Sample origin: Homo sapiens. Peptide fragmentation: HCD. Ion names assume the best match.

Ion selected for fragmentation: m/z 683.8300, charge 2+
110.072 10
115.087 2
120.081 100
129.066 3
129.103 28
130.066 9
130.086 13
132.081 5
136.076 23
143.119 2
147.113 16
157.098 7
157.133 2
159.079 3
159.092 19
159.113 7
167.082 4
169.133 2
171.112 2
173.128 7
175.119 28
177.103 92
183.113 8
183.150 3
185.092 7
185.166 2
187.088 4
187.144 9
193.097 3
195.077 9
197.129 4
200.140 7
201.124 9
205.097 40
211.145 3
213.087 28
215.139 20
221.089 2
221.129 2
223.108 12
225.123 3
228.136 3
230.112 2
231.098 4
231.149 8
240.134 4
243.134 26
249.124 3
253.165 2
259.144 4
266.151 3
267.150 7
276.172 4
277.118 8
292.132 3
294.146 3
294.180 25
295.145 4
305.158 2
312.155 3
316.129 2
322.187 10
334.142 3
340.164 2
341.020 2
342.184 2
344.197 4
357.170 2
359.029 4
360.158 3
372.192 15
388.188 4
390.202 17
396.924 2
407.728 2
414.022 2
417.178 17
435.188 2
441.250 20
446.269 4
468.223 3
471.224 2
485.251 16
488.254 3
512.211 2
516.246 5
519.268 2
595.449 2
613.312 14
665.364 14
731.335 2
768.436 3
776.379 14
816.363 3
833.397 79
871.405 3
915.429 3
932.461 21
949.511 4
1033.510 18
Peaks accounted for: y1 = 175.119; y2 = 322.187; y3 = 485.251; y4 = 613.312; y5 = 776.379; y6 = 833.397; y7 = 932.461; y8 = 1033.510; b2 = 205.097; b3 = 334.142; b4 = 435.188; y2-NH3 = 305.158; y3-NH3 = 468.223; y6-NH3 = 816.363; y7-NH3 = 915.429; b2-H2O = 187.088; b3-H2O = 316.129; b4-H2O = 417.178; b5-H2O = 516.246; a2 = 177.103; internal-VG-CO = 129.103; internal-VG = 157.098; internal-TV-CO = 173.128; internal-TV-H2O = 183.113; internal-TV = 201.124; internal-ET-H2O = 213.087; internal-ET = 231.098; internal-FE-CO = 249.124; internal-FE = 277.118; internal-YQ = 292.132; internal-GYQY = 512.211; immonium F = 120.081; immonium Y = 136.076
Best match: GFETVGYQYFR
Certainty: strong, 90%
Theoretical neutral mass: 1365.6354 Da
Matched intensity: 60%
Protein match: Complement component C6 (C6, P13671)
Residues: 675-685
Protein's organism: Homo sapiens
Precursor neutral mass: 1365.645 Da